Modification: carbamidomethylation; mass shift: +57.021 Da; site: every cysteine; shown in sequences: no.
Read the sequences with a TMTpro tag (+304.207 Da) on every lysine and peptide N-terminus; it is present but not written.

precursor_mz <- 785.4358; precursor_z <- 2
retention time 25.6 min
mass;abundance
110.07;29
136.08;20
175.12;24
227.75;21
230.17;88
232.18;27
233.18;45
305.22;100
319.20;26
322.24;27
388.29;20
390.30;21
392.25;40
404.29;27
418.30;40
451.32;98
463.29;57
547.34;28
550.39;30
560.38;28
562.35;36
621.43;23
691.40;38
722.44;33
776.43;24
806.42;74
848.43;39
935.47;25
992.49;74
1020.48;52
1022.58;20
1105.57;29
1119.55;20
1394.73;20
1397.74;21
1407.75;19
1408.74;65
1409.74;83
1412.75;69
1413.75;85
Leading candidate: LEGEDGDVK, probability 0.99
PTMs: only the fixed ones; Molecular formula: C55[13C]14H114N12[15N]4O24; Error: +1.8 ppm; Intensity explained: 34%; Cleavages seen: 5 of 8; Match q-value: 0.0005; Organism: Homo sapiens; Measured neutral mass: 1568.857 Da
Labelled peaks: 305.22 = cleaved tag, 390.30 = a1+, 418.30 = b1+, 451.32 = y1+, 547.34 = b2+, 550.39 = y2+, 722.44 = y4+, 776.43 = precursor-H2O++, 848.43 = b5+, 992.49 = a7+, 1020.48 = b7+, 1119.55 = b8+

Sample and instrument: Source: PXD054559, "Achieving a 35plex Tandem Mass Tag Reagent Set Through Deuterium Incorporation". The sample analysed here came from Homo sapiens. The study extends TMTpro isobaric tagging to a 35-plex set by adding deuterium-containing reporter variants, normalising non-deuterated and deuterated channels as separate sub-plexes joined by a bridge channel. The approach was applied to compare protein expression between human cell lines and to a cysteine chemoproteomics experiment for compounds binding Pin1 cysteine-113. Sample conditions: material: cells. Cleavage enzyme: trypsin. Method used for fragmentation: HCD.